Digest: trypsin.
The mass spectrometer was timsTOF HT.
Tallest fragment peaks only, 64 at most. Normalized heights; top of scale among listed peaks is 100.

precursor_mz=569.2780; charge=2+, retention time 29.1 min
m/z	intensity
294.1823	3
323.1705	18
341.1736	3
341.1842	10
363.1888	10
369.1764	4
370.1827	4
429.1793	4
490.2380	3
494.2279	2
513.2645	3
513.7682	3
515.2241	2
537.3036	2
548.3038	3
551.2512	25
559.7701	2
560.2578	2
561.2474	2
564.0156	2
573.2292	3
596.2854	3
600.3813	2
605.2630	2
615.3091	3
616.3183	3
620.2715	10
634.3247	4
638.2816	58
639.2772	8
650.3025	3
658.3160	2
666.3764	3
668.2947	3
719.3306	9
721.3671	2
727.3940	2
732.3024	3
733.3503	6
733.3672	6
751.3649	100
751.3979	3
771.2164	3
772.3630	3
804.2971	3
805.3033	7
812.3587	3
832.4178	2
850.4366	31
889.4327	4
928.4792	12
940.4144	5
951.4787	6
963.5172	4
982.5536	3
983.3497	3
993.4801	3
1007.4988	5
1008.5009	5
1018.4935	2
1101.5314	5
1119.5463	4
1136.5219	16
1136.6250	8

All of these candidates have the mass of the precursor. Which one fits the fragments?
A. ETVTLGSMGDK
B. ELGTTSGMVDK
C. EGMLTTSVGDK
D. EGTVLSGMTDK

Choose D, EGTVLSGMTDK. Matched b and y ions by option: 1 for A, 2 for B, 2 for C and 8 for D.

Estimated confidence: 0.99
Ions assigned:
| m/z | ion |
|---|---|
| 751.36 | y7 |
| 638.28 | y6 |
| 850.44 | y8 |
| 551.25 | y5 |
| 363.19 | y3 |
| 620.27 | y6-18 |
| 733.35 | y7-18 |
| 951.48 | y9 |
| 1008.50 | y10 |
| 369.18 | b4-18 |
| 832.42 | y8-18 |
| 494.23 | y4 |